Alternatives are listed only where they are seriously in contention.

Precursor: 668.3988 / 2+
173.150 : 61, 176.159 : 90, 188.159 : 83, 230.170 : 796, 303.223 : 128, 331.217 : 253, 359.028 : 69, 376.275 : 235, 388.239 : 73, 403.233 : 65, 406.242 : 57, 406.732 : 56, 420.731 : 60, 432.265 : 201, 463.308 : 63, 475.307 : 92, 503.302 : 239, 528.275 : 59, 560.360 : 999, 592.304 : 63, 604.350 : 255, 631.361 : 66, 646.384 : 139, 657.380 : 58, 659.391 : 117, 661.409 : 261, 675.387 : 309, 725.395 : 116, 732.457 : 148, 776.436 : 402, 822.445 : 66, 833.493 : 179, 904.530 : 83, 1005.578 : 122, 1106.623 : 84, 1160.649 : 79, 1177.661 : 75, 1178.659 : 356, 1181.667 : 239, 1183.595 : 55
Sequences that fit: {"[TMT6plex]-TTATATPSK[TMT6plex]": "99%"}
Share of listed intensity explained: 69%; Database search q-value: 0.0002
Peak assignments:
whole tag	230.170
a1	303.223
b1	331.217
y1	376.275
b2	432.265
y2	463.308
a3	475.307
b3	503.302
y3	560.360
b4	604.350
b5-H2O	657.380
precursor-H2O 2+	659.391
y4	661.409
b5	675.387
b6	776.436
y6	833.493
y7	904.530
y8	1005.578

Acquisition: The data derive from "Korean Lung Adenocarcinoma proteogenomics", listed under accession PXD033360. Species: Homo sapiens. Sample conditions: material: lung tissue; clinical group: never-smoker lung adenocarcinoma without EGFR or ALK alteration; extract: tryptic peptides, high-pH reversed-phase fraction, global proteome; fraction: 21. The enzyme used for digestion was trypsin. Data were collected with HCD fragmentation on Q Exactive.